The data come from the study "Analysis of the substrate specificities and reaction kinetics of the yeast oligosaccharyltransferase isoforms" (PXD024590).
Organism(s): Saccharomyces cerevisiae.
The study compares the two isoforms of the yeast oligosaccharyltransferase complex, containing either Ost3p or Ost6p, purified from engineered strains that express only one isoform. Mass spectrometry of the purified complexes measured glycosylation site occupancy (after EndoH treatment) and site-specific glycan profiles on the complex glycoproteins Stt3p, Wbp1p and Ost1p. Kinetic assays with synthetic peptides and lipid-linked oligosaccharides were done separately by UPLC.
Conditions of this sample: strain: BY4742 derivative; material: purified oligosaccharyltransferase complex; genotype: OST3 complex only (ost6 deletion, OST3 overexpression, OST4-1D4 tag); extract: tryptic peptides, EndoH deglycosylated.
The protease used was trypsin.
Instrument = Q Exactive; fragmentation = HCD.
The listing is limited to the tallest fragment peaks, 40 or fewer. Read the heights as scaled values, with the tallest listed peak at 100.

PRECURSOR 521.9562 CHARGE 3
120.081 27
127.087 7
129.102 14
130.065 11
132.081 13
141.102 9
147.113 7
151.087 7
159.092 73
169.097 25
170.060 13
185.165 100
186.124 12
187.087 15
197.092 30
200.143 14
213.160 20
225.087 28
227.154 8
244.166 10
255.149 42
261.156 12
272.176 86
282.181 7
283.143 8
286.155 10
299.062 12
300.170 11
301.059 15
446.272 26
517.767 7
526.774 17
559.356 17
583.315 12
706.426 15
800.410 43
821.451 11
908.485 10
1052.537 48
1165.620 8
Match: LVWIGSSDFLK[+57.0215]NK (90%)
PTMs: carbamidomethylation on K11 | Elemental formula: C73H114N18O20 | Calculated mass: 1562.8457 Da | Matched intensity: 62% | Backbone bonds with an ion: 10 of 12 | Neutral mass: 1562.847 Da
Peak annotations: [(147.113, "y1"), (261.156, "y2"), (446.272, "y3"), (559.356, "y4"), (706.426, "y5"), (821.451, "y6"), (908.485, "y7"), (1052.537, "y9"), (526.774, "y9++"), (1165.620, "y10"), (583.315, "y10++"), (213.160, "b2"), (129.102, "y1-H2O"), (517.767, "y9-H2O++"), (185.165, "a2"), (272.176, "internal-WI-CO"), (286.155, "internal-VW"), (300.170, "internal-WI"), (120.081, "immonium F"), (159.092, "immonium W")]